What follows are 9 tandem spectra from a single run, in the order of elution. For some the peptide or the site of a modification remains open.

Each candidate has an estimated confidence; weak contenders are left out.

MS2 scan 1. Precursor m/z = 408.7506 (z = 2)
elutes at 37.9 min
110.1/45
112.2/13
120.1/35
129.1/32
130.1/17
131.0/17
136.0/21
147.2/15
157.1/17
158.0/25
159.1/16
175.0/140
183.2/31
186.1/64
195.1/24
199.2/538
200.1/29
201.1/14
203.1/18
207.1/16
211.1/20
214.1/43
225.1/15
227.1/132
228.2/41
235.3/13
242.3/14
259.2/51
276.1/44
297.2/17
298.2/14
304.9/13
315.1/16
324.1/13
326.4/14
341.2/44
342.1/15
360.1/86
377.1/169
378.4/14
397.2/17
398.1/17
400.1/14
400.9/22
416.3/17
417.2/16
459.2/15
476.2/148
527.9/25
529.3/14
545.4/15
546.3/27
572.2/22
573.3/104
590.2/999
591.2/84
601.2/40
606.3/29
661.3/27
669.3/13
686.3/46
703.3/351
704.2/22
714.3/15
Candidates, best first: {"ILNVTTR": 0.95, "LLNVTTR": 0.05}
Ions assigned, taking the likeliest candidate:
m/z 175.0: y(1)
m/z 276.1: y(2)
m/z 377.1: y(3)
m/z 476.2: y(4)
m/z 590.2: y(5)
m/z 703.3: y(6)
m/z 227.1: b(2)
m/z 341.2: b(3)
m/z 158.0: y(1)-NH3
m/z 360.1: y(3)-NH3
m/z 572.2: y(5)-H2O
m/z 573.3: y(5)-NH3
m/z 686.3: y(6)-NH3
m/z 199.2: a(2)
m/z 591.2: y(5) iso1
m/z 704.2: y(6) iso1

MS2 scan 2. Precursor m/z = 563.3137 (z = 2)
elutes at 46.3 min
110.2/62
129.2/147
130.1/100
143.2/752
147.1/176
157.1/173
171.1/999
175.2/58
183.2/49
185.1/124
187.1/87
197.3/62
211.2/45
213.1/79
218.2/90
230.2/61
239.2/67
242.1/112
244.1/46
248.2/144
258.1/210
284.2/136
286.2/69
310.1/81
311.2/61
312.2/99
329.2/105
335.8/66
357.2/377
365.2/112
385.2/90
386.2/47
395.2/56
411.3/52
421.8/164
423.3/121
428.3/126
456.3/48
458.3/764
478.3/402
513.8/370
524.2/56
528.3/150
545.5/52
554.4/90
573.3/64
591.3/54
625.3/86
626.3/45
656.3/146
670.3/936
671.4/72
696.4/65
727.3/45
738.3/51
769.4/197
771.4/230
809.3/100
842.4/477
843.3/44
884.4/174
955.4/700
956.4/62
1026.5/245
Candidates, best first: {"VAADVPDPITK": 0.99}
Ions assigned:
m/z 147.1: y(1)
m/z 248.2: y(2)
m/z 458.3: y(4)
m/z 573.3: y(5)
m/z 670.3: y(6)
m/z 335.8: y(6) 2+
m/z 769.4: y(7)
m/z 385.2: y(7) 2+
m/z 884.4: y(8)
m/z 955.4: y(9)
m/z 478.3: y(9) 2+
m/z 1026.5: y(10)
m/z 513.8: y(10) 2+
m/z 171.1: b(2)
m/z 242.1: b(3)
m/z 357.2: b(4)
m/z 456.3: b(5)
m/z 230.2: y(2)-H2O
m/z 143.2: a(2)
m/z 329.2: a(4)
m/z 428.3: a(5)
m/z 554.4: parent-H2O 2+
m/z 671.4: y(6) iso1
m/z 956.4: y(9) iso1

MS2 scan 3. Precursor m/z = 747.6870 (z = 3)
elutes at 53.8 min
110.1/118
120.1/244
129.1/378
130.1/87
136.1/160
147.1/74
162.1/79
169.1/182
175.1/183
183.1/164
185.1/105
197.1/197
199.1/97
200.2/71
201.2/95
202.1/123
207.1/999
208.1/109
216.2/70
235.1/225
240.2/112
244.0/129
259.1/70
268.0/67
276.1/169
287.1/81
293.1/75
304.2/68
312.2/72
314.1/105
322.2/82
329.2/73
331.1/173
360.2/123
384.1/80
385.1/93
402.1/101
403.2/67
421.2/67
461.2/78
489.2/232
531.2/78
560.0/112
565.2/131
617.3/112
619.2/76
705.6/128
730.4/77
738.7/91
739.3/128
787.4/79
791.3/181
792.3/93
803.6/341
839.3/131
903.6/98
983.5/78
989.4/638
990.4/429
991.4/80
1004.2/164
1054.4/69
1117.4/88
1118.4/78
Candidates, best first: {"SFSNEAPVYEKPTPENFER": 0.99}
Ions assigned:
m/z 175.1: y(1)
m/z 304.2: y(2)
m/z 791.3: y(6)
m/z 989.4: y(8)
m/z 1117.4: y(9)
m/z 705.6: y(11) 2+
m/z 803.6: y(13) 2+
m/z 903.6: y(15) 2+
m/z 1004.2: y(17) 2+
m/z 235.1: b(2)
m/z 322.2: b(3)
m/z 287.1: y(2)-NH3
m/z 619.2: b(6)-NH3
m/z 489.2: b(9)-H2O 2+
m/z 207.1: a(2)
m/z 565.2: y(4) or b(5)
m/z 839.3: b(15) 2+ or y(14) 2+
m/z 120.1: immonium F
m/z 136.1: immonium Y
m/z 792.3: y(6) iso1
m/z 990.4: y(8) iso1
m/z 1118.4: y(9) iso1

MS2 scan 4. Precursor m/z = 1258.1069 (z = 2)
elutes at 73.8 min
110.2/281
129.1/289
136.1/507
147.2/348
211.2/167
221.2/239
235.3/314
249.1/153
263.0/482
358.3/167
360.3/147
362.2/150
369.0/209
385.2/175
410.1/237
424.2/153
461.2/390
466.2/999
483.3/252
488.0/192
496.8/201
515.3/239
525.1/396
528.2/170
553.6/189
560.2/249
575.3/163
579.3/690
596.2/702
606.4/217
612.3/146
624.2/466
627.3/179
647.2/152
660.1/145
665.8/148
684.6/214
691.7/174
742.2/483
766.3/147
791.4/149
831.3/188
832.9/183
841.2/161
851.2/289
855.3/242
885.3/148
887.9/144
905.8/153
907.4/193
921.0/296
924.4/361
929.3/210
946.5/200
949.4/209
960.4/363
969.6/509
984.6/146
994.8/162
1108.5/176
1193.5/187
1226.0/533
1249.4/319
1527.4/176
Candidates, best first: {"YVM(+15.99)DVVQHPDTETELYIGYVK": 0.99}
Ions assigned:
m/z 147.2: y(1)
m/z 466.2: y(4)
m/z 579.3: y(5)
m/z 742.2: y(6)
m/z 855.3: y(7)
m/z 984.6: y(8)
m/z 832.9: y(14) 2+
m/z 946.5: y(16) 2+
m/z 263.0: b(2)
m/z 410.1: b(3)
m/z 525.1: b(4)
m/z 624.2: b(5)
m/z 766.3: b(13) 2+
m/z 129.1: y(1)-H2O
m/z 596.2: a(5)
m/z 960.4: a(8)
m/z 1249.4: parent-H2O 2+

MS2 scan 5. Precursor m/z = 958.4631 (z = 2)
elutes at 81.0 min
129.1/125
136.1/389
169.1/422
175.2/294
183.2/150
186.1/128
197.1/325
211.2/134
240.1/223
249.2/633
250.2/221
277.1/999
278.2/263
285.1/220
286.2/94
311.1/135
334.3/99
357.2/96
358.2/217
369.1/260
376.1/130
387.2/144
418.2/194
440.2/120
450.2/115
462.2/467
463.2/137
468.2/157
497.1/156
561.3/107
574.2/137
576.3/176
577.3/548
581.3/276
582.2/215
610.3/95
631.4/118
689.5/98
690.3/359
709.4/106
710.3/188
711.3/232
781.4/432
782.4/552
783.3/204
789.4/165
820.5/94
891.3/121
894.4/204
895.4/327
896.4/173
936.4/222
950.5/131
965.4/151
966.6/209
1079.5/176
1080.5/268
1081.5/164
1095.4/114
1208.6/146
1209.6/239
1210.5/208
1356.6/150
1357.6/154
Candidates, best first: {"IYVGQFENAIAEYNER": 0.99}
Ions assigned:
m/z 175.2: y(1)
m/z 418.2: y(3)
m/z 581.3: y(4)
m/z 710.3: y(5)
m/z 781.4: y(6)
m/z 894.4: y(7)
m/z 965.4: y(8)
m/z 1079.5: y(9)
m/z 1208.6: y(10)
m/z 277.1: b(2)
m/z 376.1: b(3)
m/z 561.3: b(5)
m/z 358.2: b(3)-H2O
m/z 690.3: b(6)-H2O
m/z 249.2: a(2)
m/z 820.5: b(7)-NH3 or y(14) 2+
m/z 136.1: immonium Y

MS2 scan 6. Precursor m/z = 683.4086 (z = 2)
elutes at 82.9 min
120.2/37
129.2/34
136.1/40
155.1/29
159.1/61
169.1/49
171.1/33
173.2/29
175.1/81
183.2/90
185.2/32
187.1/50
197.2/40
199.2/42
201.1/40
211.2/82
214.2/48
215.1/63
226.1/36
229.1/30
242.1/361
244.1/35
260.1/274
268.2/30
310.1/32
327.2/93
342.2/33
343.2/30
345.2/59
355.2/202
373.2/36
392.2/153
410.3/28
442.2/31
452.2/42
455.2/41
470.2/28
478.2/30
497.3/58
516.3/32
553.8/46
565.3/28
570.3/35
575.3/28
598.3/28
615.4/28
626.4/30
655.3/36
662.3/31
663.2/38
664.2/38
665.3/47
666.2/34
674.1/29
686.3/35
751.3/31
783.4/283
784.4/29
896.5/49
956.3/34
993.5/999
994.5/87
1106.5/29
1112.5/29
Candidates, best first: {"SATLPLPAVILDR": 0.99}
Ions assigned:
m/z 175.1: y(1)
m/z 516.3: y(4)
m/z 615.4: y(5)
m/z 783.4: y(7)
m/z 392.2: y(7) 2+
m/z 896.5: y(8)
m/z 993.5: y(9)
m/z 497.3: y(9) 2+
m/z 553.8: y(10) 2+
m/z 159.1: b(2)
m/z 260.1: b(3)
m/z 373.2: b(4)
m/z 470.2: b(5)
m/z 598.3: y(5)-NH3
m/z 242.1: b(3)-H2O
m/z 355.2: b(4)-H2O
m/z 452.2: b(5)-H2O
m/z 565.3: b(6)-H2O
m/z 662.3: b(7)-H2O
m/z 345.2: a(4)
m/z 442.2: a(5)
m/z 784.4: y(7) iso1
m/z 994.5: y(9) iso1

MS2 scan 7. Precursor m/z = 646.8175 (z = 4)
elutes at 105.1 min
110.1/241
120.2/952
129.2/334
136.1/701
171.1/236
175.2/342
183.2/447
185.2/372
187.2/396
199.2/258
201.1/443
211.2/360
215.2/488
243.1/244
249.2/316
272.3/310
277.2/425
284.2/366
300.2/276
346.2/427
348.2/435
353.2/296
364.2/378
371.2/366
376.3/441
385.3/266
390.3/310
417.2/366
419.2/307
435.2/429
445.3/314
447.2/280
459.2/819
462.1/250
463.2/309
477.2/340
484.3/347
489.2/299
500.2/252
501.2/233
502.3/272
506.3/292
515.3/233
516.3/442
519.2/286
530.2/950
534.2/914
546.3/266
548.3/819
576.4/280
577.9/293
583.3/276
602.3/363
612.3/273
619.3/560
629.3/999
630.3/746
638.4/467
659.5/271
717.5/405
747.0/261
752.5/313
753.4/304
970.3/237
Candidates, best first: {"EIQHFIAELADYLELENHM(+15.99)PR": 0.99}
Ions assigned:
m/z 175.2: y(1)
m/z 272.3: y(2)
m/z 419.2: y(3)
m/z 577.9: y(9) 2+
m/z 659.5: y(10) 2+
m/z 752.5: y(12) 2+
m/z 502.3: y(12) 3+
m/z 243.1: b(2)
m/z 371.2: b(3)
m/z 353.2: b(3)-H2O
m/z 215.2: a(2)
m/z 110.1: immonium H
m/z 120.2: immonium F
m/z 136.1: immonium Y

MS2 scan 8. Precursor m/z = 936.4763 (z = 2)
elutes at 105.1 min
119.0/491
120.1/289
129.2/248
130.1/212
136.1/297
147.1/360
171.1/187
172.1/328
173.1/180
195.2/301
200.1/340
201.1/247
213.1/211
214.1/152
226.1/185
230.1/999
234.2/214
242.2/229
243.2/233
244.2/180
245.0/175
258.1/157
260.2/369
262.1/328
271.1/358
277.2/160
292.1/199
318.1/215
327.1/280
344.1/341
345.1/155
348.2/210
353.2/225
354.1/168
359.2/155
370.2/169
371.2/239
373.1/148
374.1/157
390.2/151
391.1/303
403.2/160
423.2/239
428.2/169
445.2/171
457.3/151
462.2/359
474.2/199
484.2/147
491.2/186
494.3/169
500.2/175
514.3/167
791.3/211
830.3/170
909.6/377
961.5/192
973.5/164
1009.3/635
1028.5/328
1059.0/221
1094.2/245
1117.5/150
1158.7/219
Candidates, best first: {"(-17.03)-QAPDFTAAAVLGSGEIVDK": 0.60, "other": 0.40}
Ions assigned:
m/z 147.1: y(1)
m/z 262.1: y(2)
m/z 474.2: y(4)
m/z 1158.7: y(12)
m/z 129.2: y(1)-H2O
m/z 457.3: y(4)-NH3
m/z 514.3: a(5)

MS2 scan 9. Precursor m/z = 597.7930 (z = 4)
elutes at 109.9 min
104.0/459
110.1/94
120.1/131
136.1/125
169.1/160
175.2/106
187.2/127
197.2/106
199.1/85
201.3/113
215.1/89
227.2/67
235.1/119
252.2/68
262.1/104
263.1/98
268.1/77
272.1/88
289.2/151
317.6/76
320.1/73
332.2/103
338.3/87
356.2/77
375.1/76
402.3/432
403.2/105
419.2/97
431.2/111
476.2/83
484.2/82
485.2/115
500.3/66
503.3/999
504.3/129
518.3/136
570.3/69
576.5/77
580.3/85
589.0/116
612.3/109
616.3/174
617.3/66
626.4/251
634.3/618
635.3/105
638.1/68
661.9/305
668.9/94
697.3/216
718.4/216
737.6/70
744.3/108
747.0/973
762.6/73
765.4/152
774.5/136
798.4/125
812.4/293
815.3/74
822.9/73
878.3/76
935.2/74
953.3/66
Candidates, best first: {"VPAYSPEAVAEHAIGMMMTLNR": 0.99}
Ions assigned:
m/z 175.2: y(1)
m/z 289.2: y(2)
m/z 402.3: y(3)
m/z 503.3: y(4)
m/z 252.2: y(4) 2+
m/z 634.3: y(5)
m/z 317.6: y(5) 2+
m/z 765.4: y(6)
m/z 953.3: y(8)
m/z 638.1: y(11) 2+
m/z 822.9: y(15) 2+
m/z 197.2: b(2)
m/z 268.1: b(3)
m/z 431.2: b(4)
m/z 518.3: b(5)
m/z 744.3: b(7)
m/z 815.3: b(8)
m/z 626.4: b(12) 2+
m/z 661.9: b(13) 2+
m/z 718.4: b(14) 2+
m/z 747.0: b(15) 2+
m/z 812.4: b(16) 2+
m/z 272.1: y(2)-NH3
m/z 616.3: y(5)-H2O
m/z 500.3: b(5)-H2O
m/z 169.1: a(2)
m/z 104.0: immonium M
m/z 110.1: immonium H
m/z 136.1: immonium Y
m/z 403.2: y(3) iso1
m/z 504.3: y(4) iso1
m/z 635.3: y(5) iso1

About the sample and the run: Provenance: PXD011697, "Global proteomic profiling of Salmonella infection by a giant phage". The sample derives from Salmonella phage SPN3US. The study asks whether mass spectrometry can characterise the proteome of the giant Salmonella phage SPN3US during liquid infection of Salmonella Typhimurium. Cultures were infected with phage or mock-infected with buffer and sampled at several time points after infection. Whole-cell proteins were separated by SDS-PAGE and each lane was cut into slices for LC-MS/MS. The peptides come from proteins digested with trypsin. Note that the instrument was Orbitrap Fusion Lumos. The fragment scans are low resolution (about ±0.5 m/z).